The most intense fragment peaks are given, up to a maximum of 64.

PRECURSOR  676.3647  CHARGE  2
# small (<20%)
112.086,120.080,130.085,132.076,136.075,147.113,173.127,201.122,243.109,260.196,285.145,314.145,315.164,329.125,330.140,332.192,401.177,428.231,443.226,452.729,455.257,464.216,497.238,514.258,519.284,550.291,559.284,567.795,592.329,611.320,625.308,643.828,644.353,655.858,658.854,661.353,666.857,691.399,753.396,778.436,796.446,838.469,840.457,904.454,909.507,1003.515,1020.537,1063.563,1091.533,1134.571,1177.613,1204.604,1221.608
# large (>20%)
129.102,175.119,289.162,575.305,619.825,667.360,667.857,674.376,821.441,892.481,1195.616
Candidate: LSNQAFVFRGGR [99%]
Monoisotopic mass: 1350.7157 Da; Error: -0.6 ppm; Matched intensity: 69%
Peak labels:
| m/z | ion |
|---|---|
| 175.119 | y_1 |
| 289.162 | y_3 |
| 592.329 | y_5 |
| 691.399 | y_6 |
| 838.469 | y_7 |
| 909.507 | y_8 |
| 455.257 | y_8++ |
| 519.284 | y_9++ |
| 619.825 | y_11++ |
| 201.122 | b_2 |
| 315.164 | b_3 |
| 443.226 | b_4 |
| 514.258 | b_5 |
| 1063.563 | b_9 |
| 1177.613 | b_11 |
| 428.231 | y_4-NH3 |
| 575.305 | y_5-NH3 |
| 674.376 | y_6-NH3 |
| 821.441 | y_7-NH3 |
| 892.481 | y_8-NH3 |
| 1020.537 | y_9-NH3 |
| 1134.571 | y_10-NH3 |
| 567.795 | y_10-NH3++ |
| 1221.608 | y_11-NH3 |
| 497.238 | b_5-NH3 |
| 173.127 | a_2 |
| 667.360 | precursor-H2O++ |
| 667.857 | precursor-NH3++ |
| 243.109 | int(NQ) |
| 314.145 | int(NQA) |
| 330.140 | int(SNQ) |
| 401.177 | int(SNQA) |
| 112.086 | imm(R-NH3) |
| 120.080 | imm(F) |

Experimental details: The sample: run type: standard. Fragmentation mode: HCD. Material: synthetic peptides.